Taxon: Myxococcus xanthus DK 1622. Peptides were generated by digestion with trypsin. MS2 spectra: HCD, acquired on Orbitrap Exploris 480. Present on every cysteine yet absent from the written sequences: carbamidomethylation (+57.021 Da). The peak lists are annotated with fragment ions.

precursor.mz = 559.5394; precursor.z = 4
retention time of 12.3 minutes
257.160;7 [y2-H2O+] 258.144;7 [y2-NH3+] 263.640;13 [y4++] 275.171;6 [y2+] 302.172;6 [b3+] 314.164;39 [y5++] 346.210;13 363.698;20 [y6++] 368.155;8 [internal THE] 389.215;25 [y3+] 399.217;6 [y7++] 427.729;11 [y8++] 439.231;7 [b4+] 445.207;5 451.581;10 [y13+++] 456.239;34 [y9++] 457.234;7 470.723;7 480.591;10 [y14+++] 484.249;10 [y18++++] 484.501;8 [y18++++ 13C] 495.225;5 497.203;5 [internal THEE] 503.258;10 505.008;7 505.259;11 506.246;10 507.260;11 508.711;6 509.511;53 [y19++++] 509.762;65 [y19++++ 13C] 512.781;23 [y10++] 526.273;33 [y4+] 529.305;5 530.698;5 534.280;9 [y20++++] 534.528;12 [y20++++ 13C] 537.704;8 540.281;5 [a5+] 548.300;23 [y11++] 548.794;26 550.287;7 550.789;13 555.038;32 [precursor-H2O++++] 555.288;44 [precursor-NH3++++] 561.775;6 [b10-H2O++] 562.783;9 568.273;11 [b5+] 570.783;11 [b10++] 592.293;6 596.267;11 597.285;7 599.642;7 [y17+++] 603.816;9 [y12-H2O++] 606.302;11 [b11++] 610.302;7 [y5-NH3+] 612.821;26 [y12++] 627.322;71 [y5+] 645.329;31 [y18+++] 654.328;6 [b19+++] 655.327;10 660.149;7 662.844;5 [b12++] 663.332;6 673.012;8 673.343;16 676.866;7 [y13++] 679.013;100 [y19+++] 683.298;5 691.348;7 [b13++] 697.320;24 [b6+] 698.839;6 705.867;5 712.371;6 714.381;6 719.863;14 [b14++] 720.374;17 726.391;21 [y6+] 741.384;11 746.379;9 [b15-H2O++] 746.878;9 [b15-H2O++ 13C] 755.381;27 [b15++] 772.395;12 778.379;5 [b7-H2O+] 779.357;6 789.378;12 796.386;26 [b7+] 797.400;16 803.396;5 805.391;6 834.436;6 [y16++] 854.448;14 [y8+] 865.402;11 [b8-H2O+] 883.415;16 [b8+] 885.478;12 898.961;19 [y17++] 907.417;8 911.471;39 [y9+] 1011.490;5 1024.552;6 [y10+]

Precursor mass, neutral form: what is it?
Applying (m/z − 1.00728) × 4 yields 2234.128 Da.

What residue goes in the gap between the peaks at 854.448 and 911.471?
A gap of 57.023 fits glycine (G), residue mass 57.021.

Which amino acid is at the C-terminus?
K, that is, lysine.

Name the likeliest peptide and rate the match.
TVTHEEVSKEALGGAVTHNQK (high)